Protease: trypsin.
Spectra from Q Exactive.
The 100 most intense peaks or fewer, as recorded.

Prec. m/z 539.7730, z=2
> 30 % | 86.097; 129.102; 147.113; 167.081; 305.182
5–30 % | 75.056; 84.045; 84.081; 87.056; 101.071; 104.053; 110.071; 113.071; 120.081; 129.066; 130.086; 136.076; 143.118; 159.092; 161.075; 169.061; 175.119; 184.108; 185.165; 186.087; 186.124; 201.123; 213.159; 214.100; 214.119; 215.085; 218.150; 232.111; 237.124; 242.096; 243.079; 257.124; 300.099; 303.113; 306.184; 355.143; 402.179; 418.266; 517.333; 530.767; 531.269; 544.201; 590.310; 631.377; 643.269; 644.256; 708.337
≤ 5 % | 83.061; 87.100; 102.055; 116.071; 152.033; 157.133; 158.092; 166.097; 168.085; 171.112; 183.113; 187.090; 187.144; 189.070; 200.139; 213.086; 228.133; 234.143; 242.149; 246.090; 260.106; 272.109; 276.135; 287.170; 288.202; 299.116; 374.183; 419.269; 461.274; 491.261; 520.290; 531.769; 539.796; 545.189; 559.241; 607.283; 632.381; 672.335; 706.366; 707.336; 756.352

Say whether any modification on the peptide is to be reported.
None to report.

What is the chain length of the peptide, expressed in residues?
10 residues.

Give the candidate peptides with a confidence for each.
* QMGMNVISAK (confident)

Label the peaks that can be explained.
* 86.097 = imm L/I
* 305.182 = y3
* 129.102 = y1-18
* 147.113 = y1
* 185.165 = internal VI-28
* 84.081 = imm K-17
* 130.086 = y1-17
* 530.767 = prec-18(2+)
* 84.045 = imm Q-17
* 418.266 = y4
* 218.150 = y2
* 643.269 = b6-18
* 631.377 = y6
* 101.071 = a1
* 531.269 = prec-18(2+) M+1
* 104.053 = imm M
* 303.113 = internal GMN
* 544.201 = b5-18
* 213.159 = internal VI
* 243.079 = b2-17
* 644.256 = b6-17
* 214.119 = internal NV
* 201.123 = y2-17
* 306.184 = y3 M+1
* 232.111 = a2
* 517.333 = y5
* 402.179 = internal GMNV
* 186.124 = internal NV-28
* 242.096 = b2-18
* 87.056 = imm N
* 161.075 = internal MG-28
* 300.099 = b3-17
* 200.139 = y2-18
* 632.381 = y6 M+1
* 189.070 = internal MG
* 756.352 = b7-18
* 287.170 = y3-18
* 246.090 = internal MN
* 545.189 = b5-17
* 87.100 = imm L/I M+1
* 299.116 = b3-18
* 419.269 = y4 M+1
* 531.769 = prec-18(2+) M+2
* 260.106 = b2

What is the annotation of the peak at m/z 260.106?
Ion b2 is the peak at m/z 260.106: the first 2 residues (QM), charge 1+.

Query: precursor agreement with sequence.
The error is +0.3 ppm relative to the theoretical m/z of 539.7728.

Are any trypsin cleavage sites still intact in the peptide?
Missed cleavages: none.

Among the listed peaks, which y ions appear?
y1, y2, y3, y4, y5 and y6.